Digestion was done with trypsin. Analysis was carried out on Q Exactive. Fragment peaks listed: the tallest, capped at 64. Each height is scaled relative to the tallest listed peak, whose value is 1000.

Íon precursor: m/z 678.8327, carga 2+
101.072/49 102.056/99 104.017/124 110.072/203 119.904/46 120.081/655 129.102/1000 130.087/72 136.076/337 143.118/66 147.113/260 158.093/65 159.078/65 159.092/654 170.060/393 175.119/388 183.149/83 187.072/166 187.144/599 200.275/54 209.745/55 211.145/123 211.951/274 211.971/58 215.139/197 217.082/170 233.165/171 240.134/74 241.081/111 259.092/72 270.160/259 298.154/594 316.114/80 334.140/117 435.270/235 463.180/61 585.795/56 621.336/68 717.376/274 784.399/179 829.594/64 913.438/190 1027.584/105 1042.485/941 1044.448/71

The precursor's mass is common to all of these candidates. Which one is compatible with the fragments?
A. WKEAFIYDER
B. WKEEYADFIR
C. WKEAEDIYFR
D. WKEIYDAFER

Answer: B, WKEEYADFIR.

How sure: 99%
Assigned peaks: imm(E) at 102.056, imm(F) at 120.081, imm(Y) at 136.076, y1-NH3 at 158.093, internal AD-CO at 159.078, imm(W) at 159.092, y1 at 175.119, internal AD at 187.072, internal EE-H2O at 241.081, internal EE at 259.092, b2-NH3 at 298.154, internal ADF at 334.140, y3 at 435.270, y9++ at 585.795, y5 at 621.336, y6 at 784.399, y7 at 913.438, y8 at 1042.485